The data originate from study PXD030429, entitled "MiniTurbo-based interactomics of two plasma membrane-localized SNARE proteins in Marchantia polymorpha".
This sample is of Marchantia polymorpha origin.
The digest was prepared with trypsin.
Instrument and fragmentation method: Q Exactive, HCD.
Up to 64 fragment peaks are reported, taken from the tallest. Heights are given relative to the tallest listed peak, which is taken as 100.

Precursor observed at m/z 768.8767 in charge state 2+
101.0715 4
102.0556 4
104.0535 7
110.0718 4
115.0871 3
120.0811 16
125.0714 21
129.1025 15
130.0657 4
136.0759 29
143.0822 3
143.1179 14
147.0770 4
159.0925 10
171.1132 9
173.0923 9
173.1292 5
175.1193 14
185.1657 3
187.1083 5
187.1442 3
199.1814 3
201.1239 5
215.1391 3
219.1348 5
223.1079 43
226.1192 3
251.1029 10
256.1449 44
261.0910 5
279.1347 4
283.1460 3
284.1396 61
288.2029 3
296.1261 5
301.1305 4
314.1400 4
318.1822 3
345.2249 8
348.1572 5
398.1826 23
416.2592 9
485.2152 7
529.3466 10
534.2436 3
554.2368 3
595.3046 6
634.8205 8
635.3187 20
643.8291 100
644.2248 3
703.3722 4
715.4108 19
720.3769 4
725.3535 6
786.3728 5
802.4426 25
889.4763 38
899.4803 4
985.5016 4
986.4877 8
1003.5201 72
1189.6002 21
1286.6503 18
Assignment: SYPWNSSGEIAGLR - secure, 99%
Mods: none
From protein: RRM domain-containing protein (AXG93_4324s1470, A0A176W012)
Taxon: Marchantia polymorpha
Neutral mass: 1535.739 Da
Specificity: one end was not made by the enzyme
Stretches of unproven order: S1-Y2, G8-E9
Fragment matches:
101.0715 4 ?
102.0556 4 imm E
104.0535 7 ?
110.0718 4 ?
115.0871 3 ?
120.0811 16 ?
125.0714 21 ?
129.1025 15 ?
130.0657 4 ?
136.0759 29 imm Y
143.0822 3 ?
143.1179 14 internal GL-CO
147.0770 4 ?
159.0925 10 imm W
171.1132 9 internal GL
173.0923 9 ?
173.1292 5 ?
175.1193 14 y1
185.1657 3 ?
187.1083 5 ?
187.1442 3 ?
199.1814 3 ?
201.1239 5 ?
215.1391 3 ?
219.1348 5 ?
223.1079 43 a2
226.1192 3 ?
251.1029 10 b2
256.1449 44 internal PW-CO
261.0910 5 ?
279.1347 4 ?
283.1460 3 ?
284.1396 61 internal PW
288.2029 3 y2
296.1261 5 ?
301.1305 4 internal WN
314.1400 4 ?
318.1822 3 ?
345.2249 8 y3
348.1572 5 b3
398.1826 23 internal PWN
416.2592 9 y4
485.2152 7 internal PWNS
529.3466 10 y5
534.2436 3 ?
554.2368 3 ?
595.3046 6 y11 2+
634.8205 8 y12-H2O 2+
635.3187 20 y12-NH3 2+
643.8291 100 y12 2+
644.2248 3 ?
703.3722 4 ?
715.4108 19 y7
720.3769 4 ?
725.3535 6 ?
786.3728 5 ?
802.4426 25 y8
889.4763 38 y9
899.4803 4 ?
985.5016 4 y10-H2O
986.4877 8 y10-NH3
1003.5201 72 y10
1189.6002 21 y11
1286.6503 18 y12